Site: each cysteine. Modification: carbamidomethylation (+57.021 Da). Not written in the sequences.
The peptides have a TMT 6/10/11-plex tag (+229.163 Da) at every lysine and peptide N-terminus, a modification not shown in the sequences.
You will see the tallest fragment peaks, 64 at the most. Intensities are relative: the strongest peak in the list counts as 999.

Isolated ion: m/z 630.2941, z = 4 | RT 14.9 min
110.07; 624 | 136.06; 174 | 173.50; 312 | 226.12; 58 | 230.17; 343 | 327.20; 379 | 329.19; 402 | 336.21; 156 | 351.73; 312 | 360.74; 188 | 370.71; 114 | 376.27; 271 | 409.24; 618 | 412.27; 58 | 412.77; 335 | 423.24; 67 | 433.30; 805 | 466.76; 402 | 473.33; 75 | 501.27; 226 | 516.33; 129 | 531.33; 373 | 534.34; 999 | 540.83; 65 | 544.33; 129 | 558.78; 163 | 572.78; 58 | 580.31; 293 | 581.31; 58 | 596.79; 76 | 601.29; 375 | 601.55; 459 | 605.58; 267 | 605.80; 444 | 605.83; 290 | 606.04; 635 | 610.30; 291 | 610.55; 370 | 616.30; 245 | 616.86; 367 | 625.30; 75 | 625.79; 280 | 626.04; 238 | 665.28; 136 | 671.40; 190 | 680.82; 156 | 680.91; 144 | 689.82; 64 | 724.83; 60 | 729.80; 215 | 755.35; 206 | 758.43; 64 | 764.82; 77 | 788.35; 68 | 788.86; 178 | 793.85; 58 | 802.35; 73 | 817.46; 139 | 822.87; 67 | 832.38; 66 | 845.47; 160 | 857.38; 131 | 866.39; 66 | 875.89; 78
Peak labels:
- 376.27: y1
- 433.30: y2
- 534.34: y3
- 671.40: y4
- 336.21: y4++
- 758.43: y5
- 845.47: y6
- 423.24: y6++
- 351.73: b2++
- 409.24: b3++
- 466.76: b4++
- 665.28: b7++
- 729.80: b8++
- 516.33: y3-H2O
- 327.20: y4-H2O++
- 370.71: y5-H2O++
- 802.35: y13-H3PO4++
- 501.27: b5-H3PO4++
- 558.78: b6-H3PO4++
- 616.30: b7-H3PO4++
- 680.82: b8-H3PO4++
- 605.80: precursor-H3PO4++++
- 625.79: precursor-H2O++++
- 626.04: precursor-NH3++++
- 110.07: imm H
- 230.17: intact tag
Assignment: KDDDS[Phospho]DDESQSSHTGK
Confidence: secure, 99%
Calculated monoisotopic mass: 2517.1477 Da
Explained intensity: 52%
Bond coverage: 11 of 15
Protein match: E3 UFM1-protein ligase 1 (UFL1, O94874)
Measured neutral mass: 2517.147 Da

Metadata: The sample derives from Homo sapiens. Experimental condition: material: pituitary tumour tissue; clinical group: non-functioning pituitary tumour; extract: TiO2 phosphopeptide enrichment; tmt channels: non-invasive/non-recurrent (126), invasive (127, 129), recurrent (130); fraction: bRPLC fraction 12. Digestion protease: trypsin. The peptide ions were fragmented by HCD; the mass spectrometer was LTQ Orbitrap.